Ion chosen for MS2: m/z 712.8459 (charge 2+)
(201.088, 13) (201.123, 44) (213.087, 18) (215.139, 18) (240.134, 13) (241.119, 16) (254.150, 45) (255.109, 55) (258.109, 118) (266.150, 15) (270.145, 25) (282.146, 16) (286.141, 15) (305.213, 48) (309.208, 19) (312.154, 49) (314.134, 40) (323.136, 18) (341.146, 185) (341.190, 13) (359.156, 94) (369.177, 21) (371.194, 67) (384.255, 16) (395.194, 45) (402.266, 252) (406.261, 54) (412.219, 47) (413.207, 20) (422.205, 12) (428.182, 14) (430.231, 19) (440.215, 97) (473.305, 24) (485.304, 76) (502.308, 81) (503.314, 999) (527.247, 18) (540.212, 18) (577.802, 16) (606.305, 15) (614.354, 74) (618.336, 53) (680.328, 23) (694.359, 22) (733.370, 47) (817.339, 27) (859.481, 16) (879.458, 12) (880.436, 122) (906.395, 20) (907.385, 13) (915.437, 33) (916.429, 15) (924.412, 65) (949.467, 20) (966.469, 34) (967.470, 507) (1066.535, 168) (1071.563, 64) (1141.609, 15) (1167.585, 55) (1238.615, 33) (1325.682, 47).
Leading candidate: GEATVSFDDPPSAK[+4.0251]
Confidence in the match: high
Formula: C61H89[2H]4N15O24
Precursor mass error: +0.2 ppm
Matched intensity: 65%
Explained peaks: 503.314: y5, 967.470: y9, 341.146: b4-H2O, 1066.535: y10, 880.436: y8, 258.109: b3, 440.215: b5-H2O, 359.156: b4, 485.304: y5-H2O, 1167.585: y11, 406.261: y4, 618.336: y6, 733.370: y7, 201.123: int. TV, 1238.615: y12, 949.467: y9-H2O, 309.208: y3, 213.087: int. DP, 527.247: b6-H2O, 282.146: int. PPS, 201.088: int. EA

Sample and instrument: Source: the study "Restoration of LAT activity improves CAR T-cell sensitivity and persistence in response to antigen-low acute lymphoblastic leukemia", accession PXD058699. The analysed material came from Homo sapiens. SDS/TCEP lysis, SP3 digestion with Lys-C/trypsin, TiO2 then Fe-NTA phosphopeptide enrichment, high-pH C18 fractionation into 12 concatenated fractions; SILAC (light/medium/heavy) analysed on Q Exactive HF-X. The protease used was trypsin. Spectra were acquired on Q Exactive HF-X. Fragments with a clear isotope pattern were recalculated as singly charged ions.